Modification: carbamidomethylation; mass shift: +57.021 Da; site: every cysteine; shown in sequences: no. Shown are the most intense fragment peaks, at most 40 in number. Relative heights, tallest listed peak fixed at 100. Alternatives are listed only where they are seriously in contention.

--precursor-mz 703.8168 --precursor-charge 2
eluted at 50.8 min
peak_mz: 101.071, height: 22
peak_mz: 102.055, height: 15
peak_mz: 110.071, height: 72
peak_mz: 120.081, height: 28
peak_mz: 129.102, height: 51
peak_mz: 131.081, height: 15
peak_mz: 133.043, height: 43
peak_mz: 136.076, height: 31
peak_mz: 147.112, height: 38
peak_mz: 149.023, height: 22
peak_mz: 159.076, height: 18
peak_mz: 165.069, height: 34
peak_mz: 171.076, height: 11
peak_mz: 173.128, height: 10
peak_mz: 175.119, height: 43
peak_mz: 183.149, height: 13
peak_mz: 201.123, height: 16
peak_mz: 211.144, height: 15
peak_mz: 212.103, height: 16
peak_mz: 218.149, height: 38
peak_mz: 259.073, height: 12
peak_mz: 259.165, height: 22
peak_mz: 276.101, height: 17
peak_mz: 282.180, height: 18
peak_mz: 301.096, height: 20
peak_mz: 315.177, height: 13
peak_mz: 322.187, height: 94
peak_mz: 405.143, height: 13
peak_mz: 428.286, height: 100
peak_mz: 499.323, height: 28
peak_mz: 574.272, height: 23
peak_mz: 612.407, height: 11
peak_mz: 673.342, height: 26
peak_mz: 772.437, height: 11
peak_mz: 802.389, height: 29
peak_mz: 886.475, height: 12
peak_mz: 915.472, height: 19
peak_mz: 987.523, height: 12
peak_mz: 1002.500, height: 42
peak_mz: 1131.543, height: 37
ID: M[Oxidation]QESLEVHDFR
Confidence: highly likely
Also possible: nothing close
Theoretical neutral mass: 1405.6296 Da; Matched intensity: 48%; Bonds covered: 8 of 10; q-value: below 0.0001; Organism: Schistosoma mansoni; Observed mass: 1405.619 Da
Assignments:
peak_mz: 101.071, height: 22, annotation: Imm-Q
peak_mz: 102.055, height: 15, annotation: Imm-E
peak_mz: 110.071, height: 72, annotation: Imm-H
peak_mz: 120.081, height: 28, annotation: Imm-F
peak_mz: 129.102, height: 51, annotation: unknown
peak_mz: 131.081, height: 15, annotation: unknown
peak_mz: 133.043, height: 43, annotation: unknown
peak_mz: 136.076, height: 31, annotation: unknown
peak_mz: 147.112, height: 38, annotation: unknown
peak_mz: 149.023, height: 22, annotation: unknown
peak_mz: 159.076, height: 18, annotation: unknown
peak_mz: 165.069, height: 34, annotation: unknown
peak_mz: 171.076, height: 11, annotation: unknown
peak_mz: 173.128, height: 10, annotation: internal SL-CO
peak_mz: 175.119, height: 43, annotation: y1
peak_mz: 183.149, height: 13, annotation: unknown
peak_mz: 201.123, height: 16, annotation: internal SL
peak_mz: 211.144, height: 15, annotation: unknown
peak_mz: 212.103, height: 16, annotation: b2-CH4SO
peak_mz: 218.149, height: 38, annotation: unknown
peak_mz: 259.073, height: 12, annotation: b2-NH3
peak_mz: 259.165, height: 22, annotation: unknown
peak_mz: 276.101, height: 17, annotation: b2
peak_mz: 282.180, height: 18, annotation: unknown
peak_mz: 301.096, height: 20, annotation: unknown
peak_mz: 315.177, height: 13, annotation: unknown
peak_mz: 322.187, height: 94, annotation: y2
peak_mz: 405.143, height: 13, annotation: b3
peak_mz: 428.286, height: 100, annotation: unknown
peak_mz: 499.323, height: 28, annotation: unknown
peak_mz: 574.272, height: 23, annotation: y4
peak_mz: 612.407, height: 11, annotation: unknown
peak_mz: 673.342, height: 26, annotation: y5
peak_mz: 772.437, height: 11, annotation: unknown
peak_mz: 802.389, height: 29, annotation: y6
peak_mz: 886.475, height: 12, annotation: unknown
peak_mz: 915.472, height: 19, annotation: y7
peak_mz: 987.523, height: 12, annotation: unknown
peak_mz: 1002.500, height: 42, annotation: y8
peak_mz: 1131.543, height: 37, annotation: y9

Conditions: The specimen is from Schistosoma mansoni. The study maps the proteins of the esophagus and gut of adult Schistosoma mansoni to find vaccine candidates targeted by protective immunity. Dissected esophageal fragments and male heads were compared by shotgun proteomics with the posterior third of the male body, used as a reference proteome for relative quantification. Sample conditions: material: male posterior third (back end); time: adult, 45 days after mouse infection; sex: male. The enzyme used for digestion was trypsin.